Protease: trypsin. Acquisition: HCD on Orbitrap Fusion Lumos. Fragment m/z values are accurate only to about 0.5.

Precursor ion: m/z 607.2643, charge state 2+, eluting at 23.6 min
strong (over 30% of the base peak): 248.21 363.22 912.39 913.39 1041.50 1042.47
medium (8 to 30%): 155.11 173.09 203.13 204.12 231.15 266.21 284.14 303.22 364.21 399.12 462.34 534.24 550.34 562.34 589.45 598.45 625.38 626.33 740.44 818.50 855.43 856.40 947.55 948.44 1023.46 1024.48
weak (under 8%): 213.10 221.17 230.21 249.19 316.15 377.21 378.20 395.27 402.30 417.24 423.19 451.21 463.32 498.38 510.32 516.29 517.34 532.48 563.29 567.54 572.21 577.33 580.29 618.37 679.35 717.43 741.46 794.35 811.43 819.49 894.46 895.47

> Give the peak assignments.
248.21 [y2+]; 363.22 [y3+]; 462.34 [y4+]; 625.38 [y5+]; 740.44 [y6+]; 855.43 [y7+]; 912.39 [y8+]; 1041.50 [y9+]; 173.09 [b2+]; 230.21 [y2-H2O+]; 231.15 [y2-NH3+]; 894.46 [y8-H2O+]; 1023.46 [y9-H2O+]; 155.11 [b2-H2O+]; 284.14 [b3-H2O+]; 598.45 [precursor-H2O++]; 364.21 [y3+ isotope]; 463.32 [y4+ isotope]; 626.33 [y5+ isotope]; 741.46 [y6+ isotope]; 856.40 [y7+ isotope]; 913.39 [y8+ isotope]; 1042.47 [y9+ isotope]

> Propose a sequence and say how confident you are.
ATEGDDYVDTK 0.99

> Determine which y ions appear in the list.
y2, y3, y4, y5, y6, y7, y8 and y9.

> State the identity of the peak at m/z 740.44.
m/z 740.44, ion y6+, the last 6 residues (DYVDTK), charge 1+.

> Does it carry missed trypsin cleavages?
It has none.

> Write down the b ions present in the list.
b2.